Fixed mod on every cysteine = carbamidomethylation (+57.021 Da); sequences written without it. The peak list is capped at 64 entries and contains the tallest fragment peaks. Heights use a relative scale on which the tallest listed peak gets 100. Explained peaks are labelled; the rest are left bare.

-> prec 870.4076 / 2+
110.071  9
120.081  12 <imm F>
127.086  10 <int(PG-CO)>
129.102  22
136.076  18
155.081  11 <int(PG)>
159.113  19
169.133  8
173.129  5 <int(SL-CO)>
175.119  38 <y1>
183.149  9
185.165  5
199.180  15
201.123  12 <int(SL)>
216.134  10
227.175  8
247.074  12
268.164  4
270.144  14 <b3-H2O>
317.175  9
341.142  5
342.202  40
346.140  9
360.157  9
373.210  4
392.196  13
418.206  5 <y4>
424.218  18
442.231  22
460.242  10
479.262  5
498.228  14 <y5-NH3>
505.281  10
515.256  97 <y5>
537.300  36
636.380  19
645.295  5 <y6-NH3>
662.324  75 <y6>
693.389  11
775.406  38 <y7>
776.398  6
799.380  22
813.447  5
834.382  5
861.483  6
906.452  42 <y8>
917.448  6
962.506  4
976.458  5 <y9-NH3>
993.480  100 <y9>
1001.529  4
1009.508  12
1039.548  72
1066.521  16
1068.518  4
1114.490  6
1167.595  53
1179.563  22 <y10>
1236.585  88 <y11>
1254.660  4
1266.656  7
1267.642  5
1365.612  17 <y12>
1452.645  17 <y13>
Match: SSLSEGWSMIFPGADR (near certain, 98%)
Mods: none
Monoisotopic mass: 1738.7985 Da
Intensity explained: 51%
Backbone bonds with an ion: 11 of 15
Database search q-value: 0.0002
Protein's organism: Apis mellifera

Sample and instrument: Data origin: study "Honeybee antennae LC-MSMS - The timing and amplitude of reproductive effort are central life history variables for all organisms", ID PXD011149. The sample was prepared from Apis mellifera. Nurse bee antennae homogenized in liquid nitrogen, urea/thiourea/CHAPS lysis, trypsin digestion, high pH reversed-phase fractionation into 7 fractions; nano-LC-MS/MS on Q Exactive HF with EASY-nLC 1200; label-free quantification in PEAKS. Protease: trypsin.